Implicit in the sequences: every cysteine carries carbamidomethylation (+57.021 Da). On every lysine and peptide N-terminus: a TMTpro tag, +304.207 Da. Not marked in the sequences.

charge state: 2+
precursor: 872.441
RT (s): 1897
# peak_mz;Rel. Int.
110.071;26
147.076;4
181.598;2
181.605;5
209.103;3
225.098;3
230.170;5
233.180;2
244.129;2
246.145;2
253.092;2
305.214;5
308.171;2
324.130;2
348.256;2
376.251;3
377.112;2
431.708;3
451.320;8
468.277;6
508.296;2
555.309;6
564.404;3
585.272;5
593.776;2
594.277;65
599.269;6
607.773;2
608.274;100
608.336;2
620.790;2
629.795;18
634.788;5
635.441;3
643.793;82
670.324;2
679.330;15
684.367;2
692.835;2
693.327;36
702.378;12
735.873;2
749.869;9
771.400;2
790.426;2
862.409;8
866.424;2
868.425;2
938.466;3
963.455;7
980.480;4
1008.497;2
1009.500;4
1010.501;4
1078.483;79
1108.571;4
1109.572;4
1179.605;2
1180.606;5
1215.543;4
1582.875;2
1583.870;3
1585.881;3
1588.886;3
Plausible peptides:
  YSFCTDHAVLVQ - 99%
Modified residues: only the fixed ones | Chemical formula: C72[13C]7H119N17[15N]2O23S | Monoisotopic mass: 1742.8622 Da | Intensity explained: 70% | Bond coverage: 11 of 11 | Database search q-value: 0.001 | Species: Mus musculus
Peak labels:
m/z 608.27: b7(2+)
m/z 643.79: b8(2+)
m/z 1078.48: b6
m/z 693.33: b9(2+)
m/z 110.07: imm H
m/z 629.80: y11-H2O(2+)
m/z 702.38: b3
m/z 749.87: b10(2+)
m/z 862.41: b4
m/z 963.46: b5
m/z 468.28: b1
m/z 555.31: b2
m/z 599.27: b7-H2O(2+)
m/z 634.79: b8-H2O(2+)
m/z 305.21: cleaved tag
m/z 147.08: y1
m/z 1215.54: b7
m/z 209.10: HA internal
m/z 225.10: DH-CO internal
m/z 246.15: y2
m/z 253.09: DH internal
m/z 684.37: b3-H2O
m/z 377.11: CTD internal
m/z 324.13: DHA internal
m/z 308.17: HAV internal

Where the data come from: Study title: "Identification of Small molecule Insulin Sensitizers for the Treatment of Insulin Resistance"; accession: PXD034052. Species sampled: Mus musculus. Experimental condition: multiplex: pooled TMTpro-16plex channels of mixed experimental conditions. Cleavage enzyme: trypsin. These are HCD spectra acquired on Orbitrap Eclipse.